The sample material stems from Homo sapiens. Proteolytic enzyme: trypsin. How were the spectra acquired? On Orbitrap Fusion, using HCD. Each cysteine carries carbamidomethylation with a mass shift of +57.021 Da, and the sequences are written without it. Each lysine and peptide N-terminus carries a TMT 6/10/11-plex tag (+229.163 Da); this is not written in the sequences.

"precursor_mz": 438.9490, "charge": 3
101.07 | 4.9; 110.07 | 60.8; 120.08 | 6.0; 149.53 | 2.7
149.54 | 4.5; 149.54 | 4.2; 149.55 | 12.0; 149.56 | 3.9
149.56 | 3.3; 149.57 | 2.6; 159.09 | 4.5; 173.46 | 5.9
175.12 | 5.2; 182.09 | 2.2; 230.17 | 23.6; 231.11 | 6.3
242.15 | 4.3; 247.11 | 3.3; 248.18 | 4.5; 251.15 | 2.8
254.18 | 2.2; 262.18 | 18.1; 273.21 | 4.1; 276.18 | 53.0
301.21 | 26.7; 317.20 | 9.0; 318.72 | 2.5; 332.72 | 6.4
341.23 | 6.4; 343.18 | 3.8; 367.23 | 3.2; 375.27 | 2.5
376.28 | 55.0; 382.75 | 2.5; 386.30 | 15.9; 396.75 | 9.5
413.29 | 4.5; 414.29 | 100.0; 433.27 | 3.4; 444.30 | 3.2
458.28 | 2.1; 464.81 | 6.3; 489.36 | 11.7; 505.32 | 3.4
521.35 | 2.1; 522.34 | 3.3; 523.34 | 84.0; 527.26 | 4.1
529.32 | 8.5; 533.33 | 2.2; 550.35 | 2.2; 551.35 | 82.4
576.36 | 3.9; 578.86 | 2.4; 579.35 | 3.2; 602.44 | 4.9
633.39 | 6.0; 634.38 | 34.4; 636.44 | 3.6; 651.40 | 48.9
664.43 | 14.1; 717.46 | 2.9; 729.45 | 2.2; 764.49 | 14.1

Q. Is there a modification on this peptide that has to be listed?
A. No.

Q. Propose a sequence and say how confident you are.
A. AIHLQFK
Match probability: 99%

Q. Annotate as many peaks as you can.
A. 376.28 -> y1 | 523.34 -> y2 | 651.40 -> y3 | 764.49 -> y4 | 301.21 -> b1 | 414.29 -> b2 | 551.35 -> b3 | 276.18 -> b3(2+) | 664.43 -> b4 | 332.72 -> b4(2+) | 396.75 -> b5(2+) | 633.39 -> y3-H2O | 634.38 -> y3-NH3 | 273.21 -> a1 | 386.30 -> a2 | 636.44 -> a4 | 433.27 -> precursor-NH3(3+) | 242.15 -> int. LQ | 251.15 -> int. IH | 101.07 -> imm. Q | 110.07 -> imm. H | 120.08 -> imm. F | 230.17 -> tag ion

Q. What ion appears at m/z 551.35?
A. m/z 551.35, ion b3, the first 3 residues (AIH), charge 1+.

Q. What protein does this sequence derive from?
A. CCN family member 3 (CCN3, P48745), residues 273 to 279.

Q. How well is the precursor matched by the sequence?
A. We calculate m/z 438.9481, so the error is +2.0 ppm.

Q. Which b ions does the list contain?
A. b1, b2, b3, b4 and b5.